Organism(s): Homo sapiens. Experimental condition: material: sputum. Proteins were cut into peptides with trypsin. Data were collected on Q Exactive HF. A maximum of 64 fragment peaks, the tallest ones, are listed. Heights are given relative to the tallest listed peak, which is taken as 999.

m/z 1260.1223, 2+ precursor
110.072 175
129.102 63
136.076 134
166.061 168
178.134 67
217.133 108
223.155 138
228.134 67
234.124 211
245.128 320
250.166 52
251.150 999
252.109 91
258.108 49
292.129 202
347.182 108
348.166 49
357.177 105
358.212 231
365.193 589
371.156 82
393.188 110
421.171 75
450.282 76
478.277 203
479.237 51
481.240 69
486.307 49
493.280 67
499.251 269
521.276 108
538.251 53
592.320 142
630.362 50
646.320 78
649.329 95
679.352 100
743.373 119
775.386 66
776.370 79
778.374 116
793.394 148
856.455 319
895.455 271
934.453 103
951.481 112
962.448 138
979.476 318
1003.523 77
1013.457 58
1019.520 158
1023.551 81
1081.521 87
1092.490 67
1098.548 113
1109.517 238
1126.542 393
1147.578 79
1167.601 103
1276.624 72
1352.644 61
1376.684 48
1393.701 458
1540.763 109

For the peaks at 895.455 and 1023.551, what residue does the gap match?
Measured gap 128.096 versus residue mass 128.095: a match to lysine (K).

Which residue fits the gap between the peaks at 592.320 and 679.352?
That is a gap of 87.032, so it matches serine (S) (residue mass 87.032).

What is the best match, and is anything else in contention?
LHNLNSNWFPEGSKPFIYQEV
Assignment confidence: confident, 99%

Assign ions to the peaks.
y4+ at 538.25; y7+ +PFI at 895.46; y8+ +K at 1023.55; y10+ +GS at 1167.60; y12+ +PE at 1393.70; y13+ +F at 1540.76; b2+ +LH at 251.15; b3+ +N at 365.19; b4+ +L at 478.28; b5+ +N at 592.32; b6+ +S at 679.35; b7+ +N at 793.39; b8+ +W at 979.48; b9+ +F at 1126.54; b11+ +PE at 1352.64; y3-H2O+ at 357.18; y12-NH3+ at 1376.68; b3-H2O+ at 347.18; b3-NH3+ at 348.17; b7-H2O+ at 775.39; b7-NH3+ at 776.37; b8-NH3+ at 962.45; b9-NH3+ at 1109.52; a2+ at 223.16; a4+ at 450.28; a8+ at 951.48; a9+ at 1098.55; FP-CO internal at 217.13; NL internal at 228.13; FP internal at 245.13; HN internal at 252.11; QE internal at 258.11; YQ internal at 292.13; PFI internal at 358.21; PEGS internal at 371.16; YQE internal at 421.17; HNLN internal at 479.24; KPFI internal at 486.31; PEGSK internal at 499.25; PFIY internal at 521.28; PFIYQE internal at 778.37; immonium H at 110.07; immonium Y at 136.08

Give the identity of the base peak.
m/z 251.150 is identified as b2+, representing the first 2 residues (LH), charge 1+.

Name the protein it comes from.
Alpha-amylase 1A (AMY1A, P0DUB6), residues 229 to 249.